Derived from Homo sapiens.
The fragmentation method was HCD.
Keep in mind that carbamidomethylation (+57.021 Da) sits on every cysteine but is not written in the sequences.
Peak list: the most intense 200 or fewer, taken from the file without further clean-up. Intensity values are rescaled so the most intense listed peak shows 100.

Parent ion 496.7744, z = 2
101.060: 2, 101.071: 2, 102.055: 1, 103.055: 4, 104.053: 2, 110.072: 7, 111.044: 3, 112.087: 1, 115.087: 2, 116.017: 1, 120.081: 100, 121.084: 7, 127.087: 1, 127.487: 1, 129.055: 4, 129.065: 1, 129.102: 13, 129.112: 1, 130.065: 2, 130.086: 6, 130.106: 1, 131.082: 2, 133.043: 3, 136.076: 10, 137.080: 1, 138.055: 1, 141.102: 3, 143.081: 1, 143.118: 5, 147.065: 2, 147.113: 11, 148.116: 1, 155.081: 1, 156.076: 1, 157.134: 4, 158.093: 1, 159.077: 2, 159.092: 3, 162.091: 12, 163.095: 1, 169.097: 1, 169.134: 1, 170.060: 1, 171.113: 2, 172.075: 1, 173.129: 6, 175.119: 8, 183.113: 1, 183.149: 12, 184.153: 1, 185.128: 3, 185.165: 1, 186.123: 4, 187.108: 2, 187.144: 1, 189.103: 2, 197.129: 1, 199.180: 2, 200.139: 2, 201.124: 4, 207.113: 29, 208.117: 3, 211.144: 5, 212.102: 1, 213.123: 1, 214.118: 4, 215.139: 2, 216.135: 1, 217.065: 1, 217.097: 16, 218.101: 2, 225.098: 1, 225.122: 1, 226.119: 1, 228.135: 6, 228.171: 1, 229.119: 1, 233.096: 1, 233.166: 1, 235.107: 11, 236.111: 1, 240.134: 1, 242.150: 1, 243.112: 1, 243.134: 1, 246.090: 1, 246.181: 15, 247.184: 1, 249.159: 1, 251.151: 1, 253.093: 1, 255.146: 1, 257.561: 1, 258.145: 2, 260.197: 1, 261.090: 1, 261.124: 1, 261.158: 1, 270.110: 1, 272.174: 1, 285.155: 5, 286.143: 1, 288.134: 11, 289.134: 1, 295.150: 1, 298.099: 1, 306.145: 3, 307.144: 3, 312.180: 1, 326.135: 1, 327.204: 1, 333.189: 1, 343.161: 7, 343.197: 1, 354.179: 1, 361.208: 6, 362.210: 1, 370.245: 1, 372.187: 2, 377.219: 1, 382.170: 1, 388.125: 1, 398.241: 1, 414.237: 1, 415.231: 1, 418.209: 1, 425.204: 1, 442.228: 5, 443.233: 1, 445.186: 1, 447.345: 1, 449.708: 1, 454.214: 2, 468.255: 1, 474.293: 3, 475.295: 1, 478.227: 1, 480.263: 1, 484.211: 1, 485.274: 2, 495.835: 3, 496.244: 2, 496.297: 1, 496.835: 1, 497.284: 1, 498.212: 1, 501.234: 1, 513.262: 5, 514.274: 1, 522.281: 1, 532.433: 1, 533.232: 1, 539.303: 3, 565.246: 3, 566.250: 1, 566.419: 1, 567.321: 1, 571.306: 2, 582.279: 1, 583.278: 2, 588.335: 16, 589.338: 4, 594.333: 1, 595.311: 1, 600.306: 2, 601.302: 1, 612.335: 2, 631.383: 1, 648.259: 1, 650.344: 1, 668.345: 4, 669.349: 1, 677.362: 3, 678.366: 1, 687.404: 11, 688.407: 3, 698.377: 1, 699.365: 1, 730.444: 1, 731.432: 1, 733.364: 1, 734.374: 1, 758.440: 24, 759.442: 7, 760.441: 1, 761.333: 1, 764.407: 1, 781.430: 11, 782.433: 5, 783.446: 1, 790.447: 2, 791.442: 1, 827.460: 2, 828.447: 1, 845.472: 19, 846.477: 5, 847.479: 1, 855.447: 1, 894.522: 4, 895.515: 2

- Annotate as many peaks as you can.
  147.113 is y1, 246.181 is y2, 361.208 is y3, 474.293 is y4, 588.335 is y5, 687.404 is y6, 758.440 is y7, 845.472 is y8, 235.107 is b2, 306.145 is b3, 129.102 is y1-H2O, 130.086 is y1-NH3, 228.171 is y2-H2O, 343.197 is y3-H2O, 571.306 is y5-NH3, 827.460 is y8-H2O, 828.447 is y8-NH3, 414.237 is y8-H2O 2+, 217.097 is b2-H2O, 288.134 is b3-H2O, 207.113 is a2, 131.082 is internal-SA-CO, 143.118 is internal-AV-CO, 159.077 is internal-SA, 171.113 is internal-AV, 186.123 is internal-VN-CO, 200.139 is internal-NL-CO, 201.124 is internal-LD-CO, 214.118 is internal-VN, 228.135 is internal-NL, 229.119 is internal-LD, 240.134 is internal-SAV-H2O, 258.145 is internal-SAV, 285.155 is internal-AVN, 327.204 is internal-VNL, 343.161 is internal-NLD, 372.187 is internal-SAVN, 398.241 is internal-AVNL, 442.228 is internal-VNLD, 120.081 is immonium F, 121.084 is immonium F isotope, 148.116 is y1 isotope, 208.117 is a2 isotope, 218.101 is b2-H2O isotope, 236.111 is b2 isotope, 247.184 is y2 isotope, 289.134 is b3-H2O isotope, 362.210 is y3 isotope, 443.233 is internal-VNLD isotope, 475.295 is y4 isotope, 589.338 is y5 isotope, 688.407 is y6 isotope, 759.442 is y7 isotope, 760.441 is y7 2nd isotope, 846.477 is y8 isotope, 847.479 is y8 2nd isotope

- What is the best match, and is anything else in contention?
  FSAVNLDVK
How sure: 99%